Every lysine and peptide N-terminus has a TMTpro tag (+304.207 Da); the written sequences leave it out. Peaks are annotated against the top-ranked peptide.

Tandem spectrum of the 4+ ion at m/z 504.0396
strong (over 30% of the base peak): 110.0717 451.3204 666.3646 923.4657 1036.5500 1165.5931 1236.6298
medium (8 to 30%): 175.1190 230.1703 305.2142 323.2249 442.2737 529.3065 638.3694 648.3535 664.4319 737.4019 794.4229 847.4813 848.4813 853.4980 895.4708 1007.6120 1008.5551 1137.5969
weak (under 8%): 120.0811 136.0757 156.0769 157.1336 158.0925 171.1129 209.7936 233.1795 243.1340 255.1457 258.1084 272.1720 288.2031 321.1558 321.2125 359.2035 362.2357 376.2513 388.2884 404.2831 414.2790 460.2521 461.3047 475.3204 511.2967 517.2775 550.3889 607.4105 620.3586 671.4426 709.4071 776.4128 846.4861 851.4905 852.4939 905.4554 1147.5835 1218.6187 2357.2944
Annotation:
y1 451.3204
y2 550.3889
y3 607.4105
y4 664.4319
b1 442.2737
b2 529.3065
b3 666.3646
b4 737.4019
b5 794.4229
b6 923.4657
b7 1036.5500
b8 1165.5931
b9 1236.6298
b2-H2O 511.2967
b3-H2O 648.3535
b5-H2O 776.4128
b6-H2O 905.4554
b8-H2O 1147.5835
b9-H2O 1218.6187
a1 414.2790
a3 638.3694
a4 709.4071
a6 895.4708
a7 1008.5551
a8 1137.5969
internal LG 171.1129
internal EL 243.1340
internal AGE 258.1084
immonium H 110.0717
intact tag 305.2142
Call: HSHAGELEALGGVK
Match confidence: confident, 99%
Modifications: only the fixed ones
Formula: C76[13C]14H147N21[15N]4O26
Calculated mass: 2012.1300 Da
Matched intensity: 74%
Bond coverage: 13 of 13
Protein: Band 3 anion transport protein (SLC4A1, P02730)
Taxon: Homo sapiens
Observed mass: 2012.129 Da

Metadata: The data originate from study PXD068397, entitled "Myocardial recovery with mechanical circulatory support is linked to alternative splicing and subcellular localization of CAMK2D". Taxon: Homo sapiens. The protease here was trypsin. The instrument in this experiment was Q Exactive HF-X. Processing: isotope clusters collapsed and converted to charge 1; other peaks left as measured.